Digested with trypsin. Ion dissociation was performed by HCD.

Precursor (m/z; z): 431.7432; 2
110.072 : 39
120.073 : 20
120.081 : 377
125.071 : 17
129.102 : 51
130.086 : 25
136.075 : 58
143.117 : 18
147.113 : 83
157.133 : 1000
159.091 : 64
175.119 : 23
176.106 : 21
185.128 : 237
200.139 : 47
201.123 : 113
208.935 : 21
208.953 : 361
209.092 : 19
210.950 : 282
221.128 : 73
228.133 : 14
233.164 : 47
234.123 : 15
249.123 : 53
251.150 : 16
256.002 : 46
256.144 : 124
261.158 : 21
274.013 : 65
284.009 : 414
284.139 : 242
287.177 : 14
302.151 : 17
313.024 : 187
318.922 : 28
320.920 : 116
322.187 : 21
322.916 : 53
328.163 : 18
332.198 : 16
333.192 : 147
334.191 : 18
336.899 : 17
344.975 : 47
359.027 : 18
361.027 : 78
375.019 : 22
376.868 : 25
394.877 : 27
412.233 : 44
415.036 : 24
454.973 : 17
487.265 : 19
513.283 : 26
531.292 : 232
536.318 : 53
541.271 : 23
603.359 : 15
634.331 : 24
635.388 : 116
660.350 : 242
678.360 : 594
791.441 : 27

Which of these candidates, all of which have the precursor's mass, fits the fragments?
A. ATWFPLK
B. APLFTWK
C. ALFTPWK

Which one? C, ALFTPWK. Matched b and y ions per candidate: 2 for A, 3 for B and 7 for C.

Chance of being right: 95%
Peak identities:
Imm-F: 120.081
y1-H2O: 129.102
y1-NH3: 130.086
y1: 147.113
a2: 157.133
Imm-W: 159.091
b2: 185.128
internal-FT-CO: 221.128
internal-LF-CO: 233.164
internal-FT: 249.123
internal-PW-CO: 256.144
internal-LF: 261.158
internal-PW: 284.139
b3: 332.198
y2: 333.192
y3-H2O: 412.233
y4-H2O: 513.283
y4: 531.292
y5-H2O: 660.350
y5: 678.360
y6: 791.441